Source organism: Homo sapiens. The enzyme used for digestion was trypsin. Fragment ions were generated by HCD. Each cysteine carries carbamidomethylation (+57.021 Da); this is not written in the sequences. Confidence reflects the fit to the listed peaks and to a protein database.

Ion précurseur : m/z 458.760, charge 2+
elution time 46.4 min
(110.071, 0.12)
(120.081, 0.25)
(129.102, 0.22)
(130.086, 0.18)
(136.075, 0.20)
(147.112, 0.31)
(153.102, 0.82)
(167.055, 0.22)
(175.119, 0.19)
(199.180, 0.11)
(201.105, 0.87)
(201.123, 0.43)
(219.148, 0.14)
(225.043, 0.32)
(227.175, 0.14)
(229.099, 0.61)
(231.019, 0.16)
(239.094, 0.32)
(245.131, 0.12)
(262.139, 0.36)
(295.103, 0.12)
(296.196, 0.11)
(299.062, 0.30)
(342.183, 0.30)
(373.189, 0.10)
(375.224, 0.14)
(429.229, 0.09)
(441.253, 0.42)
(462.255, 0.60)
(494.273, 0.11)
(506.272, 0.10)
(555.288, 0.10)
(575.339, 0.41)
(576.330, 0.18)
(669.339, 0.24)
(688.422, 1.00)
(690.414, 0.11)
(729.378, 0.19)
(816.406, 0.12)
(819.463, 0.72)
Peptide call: PMLISLDK 99%
PTMs: none | Formula: C41H73N9O12S | Intensity explained: 56% | Bond coverage: 7 of 7 | Species: Homo sapiens | Precursor neutral mass: 915.505 Da | Residues the ladder does not order: none
What each peak is: [(129.102, "y1-H2O"), (130.086, "y1-NH3"), (147.112, "y1"), (199.180, "internal-LI-CO"), (201.105, "a2"), (201.123, "internal-IS"), (227.175, "internal-LI"), (229.099, "b2"), (245.131, "internal-ML"), (262.139, "y2"), (342.183, "b3"), (375.224, "y3"), (462.255, "y4"), (575.339, "y5"), (688.422, "y6"), (819.463, "y7")]